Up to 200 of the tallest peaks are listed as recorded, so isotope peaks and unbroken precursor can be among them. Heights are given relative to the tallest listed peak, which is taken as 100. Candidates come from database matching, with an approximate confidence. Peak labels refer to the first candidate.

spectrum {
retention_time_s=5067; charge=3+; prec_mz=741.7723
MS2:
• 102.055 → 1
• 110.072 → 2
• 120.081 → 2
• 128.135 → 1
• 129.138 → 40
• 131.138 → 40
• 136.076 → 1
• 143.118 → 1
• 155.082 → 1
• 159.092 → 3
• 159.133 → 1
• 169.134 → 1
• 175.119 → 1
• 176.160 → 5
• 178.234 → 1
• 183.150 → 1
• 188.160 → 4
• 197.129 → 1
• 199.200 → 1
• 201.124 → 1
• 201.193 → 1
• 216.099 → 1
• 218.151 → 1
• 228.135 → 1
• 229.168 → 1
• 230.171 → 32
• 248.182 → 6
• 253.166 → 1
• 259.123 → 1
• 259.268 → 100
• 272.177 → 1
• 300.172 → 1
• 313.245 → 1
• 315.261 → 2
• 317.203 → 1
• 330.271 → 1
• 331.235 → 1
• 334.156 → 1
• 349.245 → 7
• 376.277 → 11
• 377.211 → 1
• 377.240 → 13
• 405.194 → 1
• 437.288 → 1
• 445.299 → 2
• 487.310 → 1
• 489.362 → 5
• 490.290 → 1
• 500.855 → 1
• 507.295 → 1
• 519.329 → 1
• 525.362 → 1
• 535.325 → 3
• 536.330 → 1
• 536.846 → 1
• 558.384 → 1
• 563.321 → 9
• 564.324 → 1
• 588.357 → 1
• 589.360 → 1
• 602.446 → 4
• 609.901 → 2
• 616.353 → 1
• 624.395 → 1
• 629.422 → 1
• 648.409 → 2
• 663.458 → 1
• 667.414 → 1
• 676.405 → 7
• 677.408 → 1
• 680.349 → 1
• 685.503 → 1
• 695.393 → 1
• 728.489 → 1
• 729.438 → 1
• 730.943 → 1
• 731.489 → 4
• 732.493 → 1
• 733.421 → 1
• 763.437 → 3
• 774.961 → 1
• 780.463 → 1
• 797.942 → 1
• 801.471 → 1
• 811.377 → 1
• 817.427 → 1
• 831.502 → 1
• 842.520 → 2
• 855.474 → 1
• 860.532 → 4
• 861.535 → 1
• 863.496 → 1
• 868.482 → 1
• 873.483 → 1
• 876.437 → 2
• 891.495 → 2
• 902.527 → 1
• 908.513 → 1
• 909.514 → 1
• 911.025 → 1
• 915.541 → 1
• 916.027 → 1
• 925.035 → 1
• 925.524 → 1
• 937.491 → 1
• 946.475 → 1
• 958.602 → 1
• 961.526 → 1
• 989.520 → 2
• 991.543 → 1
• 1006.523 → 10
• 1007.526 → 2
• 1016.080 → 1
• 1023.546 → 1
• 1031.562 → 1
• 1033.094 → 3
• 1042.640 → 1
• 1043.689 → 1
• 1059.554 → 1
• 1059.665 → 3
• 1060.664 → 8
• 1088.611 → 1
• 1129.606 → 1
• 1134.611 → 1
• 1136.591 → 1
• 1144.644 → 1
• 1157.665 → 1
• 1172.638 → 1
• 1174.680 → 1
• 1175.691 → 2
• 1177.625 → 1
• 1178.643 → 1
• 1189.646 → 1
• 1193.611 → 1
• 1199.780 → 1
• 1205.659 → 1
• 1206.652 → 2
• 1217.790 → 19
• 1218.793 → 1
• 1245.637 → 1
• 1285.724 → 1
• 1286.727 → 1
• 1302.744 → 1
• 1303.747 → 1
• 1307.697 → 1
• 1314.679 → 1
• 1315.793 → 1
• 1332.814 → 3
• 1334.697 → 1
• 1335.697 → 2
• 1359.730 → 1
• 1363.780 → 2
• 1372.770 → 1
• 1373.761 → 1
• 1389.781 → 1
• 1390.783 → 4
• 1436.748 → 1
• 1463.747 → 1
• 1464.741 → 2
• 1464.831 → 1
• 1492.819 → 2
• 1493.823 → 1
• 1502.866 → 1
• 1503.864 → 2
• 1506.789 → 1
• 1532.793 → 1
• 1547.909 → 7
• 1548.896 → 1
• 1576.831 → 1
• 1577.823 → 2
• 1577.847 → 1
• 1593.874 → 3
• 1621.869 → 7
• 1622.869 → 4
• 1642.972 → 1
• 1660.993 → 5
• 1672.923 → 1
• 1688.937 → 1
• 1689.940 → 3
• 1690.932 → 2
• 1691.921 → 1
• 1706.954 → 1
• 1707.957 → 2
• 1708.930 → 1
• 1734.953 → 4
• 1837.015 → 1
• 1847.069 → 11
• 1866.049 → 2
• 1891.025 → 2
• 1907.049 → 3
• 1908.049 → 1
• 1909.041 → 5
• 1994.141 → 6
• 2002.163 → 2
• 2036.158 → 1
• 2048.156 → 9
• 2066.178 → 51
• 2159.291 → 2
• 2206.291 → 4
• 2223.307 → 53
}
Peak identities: 376.277: y_1 +K[TMT6plex]; 489.362: y_2 +L; 602.446: y_3 +L; 731.489: y_4 +E; 860.532: y_5 +E; 1217.790: y_6 +K[TMT6plex]; 1332.814: y_7 +D; 730.943: y_8++ +Q; 1547.909: y_9 +S; 1660.993: y_10 +L; 1847.069: y_11 +W; 377.240: b_1 +[TMT6plex]-F; 563.321: b_2 +W; 676.405: b_3 +L; 763.437: b_4 +S; 891.495: b_5 +Q; 1006.523: b_6 +D; 1363.780: b_7 +K[TMT6plex]; 1492.819: b_8 +E; 1621.869: b_9 +E; 1734.953: b_10 +L; 842.520: y_5-H2O; 1199.780: y_6-H2O; 1315.793: y_7-NH3; 1642.972: y_10-H2O; 873.483: b_5-H2O; 349.245: a_1; 535.325: a_2; 648.409: a_3; 863.496: a_5; 1464.831: a_8; 1593.874: a_9; 1706.954: a_10; 2223.307: precursor; 616.353: int(K[TMT6plex]EE); 729.438: int(K[TMT6plex]EEL); 102.055: imm E; 120.081: imm F; 159.092: imm W; 230.171: tag ion; 128.135: reporter ion; 129.138: reporter ion; 131.138: reporter ion; 536.330: a_2 13C; 564.324: b_2 13C; 677.408: b_3 13C; 732.493: y_4 13C; 861.535: y_5 13C; 1007.526: b_6 13C; 1218.793: y_6 13C; 1493.823: b_8 13C; 1622.869: b_9 13C; 1707.957: a_10 13C
Ranked matches:
- [TMT6plex]-FWLSQDK[TMT6plex]EELLK[TMT6plex] (99%)
Modifications: a TMT 6/10/11-plex tag on the N-terminus, a TMT 6/10/11-plex tag on K7 and a TMT 6/10/11-plex tag on K12 | Precursor error: +1.4 ppm | Bond coverage: 11 of 11 | From protein: S-ribosylhomocysteine lyase (luxS, O34667) | Residues: 143-154 | Organism: Bacillus subtilis | Neutral mass: 2222.295 Da

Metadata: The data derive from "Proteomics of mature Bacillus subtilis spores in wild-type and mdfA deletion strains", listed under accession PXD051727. The sample material stems from Bacillus subtilis PY79. Recorded for this sample: strain: PY79; material: mature spores; extract: high pH reversed-phase peptide fraction; fraction: 6. Protein cleavage by trypsin. Spectrometer: Orbitrap Fusion.